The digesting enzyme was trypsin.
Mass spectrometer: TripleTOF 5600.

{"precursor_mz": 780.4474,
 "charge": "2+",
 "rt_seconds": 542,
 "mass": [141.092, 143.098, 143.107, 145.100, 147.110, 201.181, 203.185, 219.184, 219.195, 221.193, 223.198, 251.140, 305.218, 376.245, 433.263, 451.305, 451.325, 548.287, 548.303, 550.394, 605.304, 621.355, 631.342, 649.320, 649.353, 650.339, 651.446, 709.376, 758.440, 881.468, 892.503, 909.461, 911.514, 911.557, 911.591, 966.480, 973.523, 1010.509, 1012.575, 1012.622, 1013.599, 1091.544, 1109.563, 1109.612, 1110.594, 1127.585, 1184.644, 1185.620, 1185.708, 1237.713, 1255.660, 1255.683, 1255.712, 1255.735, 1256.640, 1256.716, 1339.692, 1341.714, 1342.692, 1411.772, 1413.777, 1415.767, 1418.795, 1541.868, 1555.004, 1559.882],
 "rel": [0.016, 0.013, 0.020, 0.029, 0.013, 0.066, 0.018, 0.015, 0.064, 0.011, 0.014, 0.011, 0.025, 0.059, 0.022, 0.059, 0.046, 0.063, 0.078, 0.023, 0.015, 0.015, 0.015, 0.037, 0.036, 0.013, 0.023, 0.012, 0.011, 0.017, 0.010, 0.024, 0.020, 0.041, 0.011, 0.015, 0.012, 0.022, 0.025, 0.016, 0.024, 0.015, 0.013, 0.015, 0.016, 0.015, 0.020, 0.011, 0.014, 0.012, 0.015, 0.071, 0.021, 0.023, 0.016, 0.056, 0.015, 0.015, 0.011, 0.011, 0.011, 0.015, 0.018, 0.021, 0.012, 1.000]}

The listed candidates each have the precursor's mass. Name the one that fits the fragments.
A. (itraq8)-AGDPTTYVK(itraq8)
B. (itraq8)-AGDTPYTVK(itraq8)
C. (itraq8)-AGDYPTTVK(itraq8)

B
Count the b and y ions that match: 8 for A, 12 for B and 10 for C.

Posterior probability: 99%
Fragment assignments:
548.30	b3
376.25	b1
451.33	y1
911.56	y5
649.35	b4
909.46	b6
550.39	y2
651.45	y3
433.26	b2
1010.51	b7
1184.64	y8
881.47	a6
1110.59	y7-NH3
631.34	b4-H2O
621.36	a4
1109.61	y7-H2O
1109.56	b8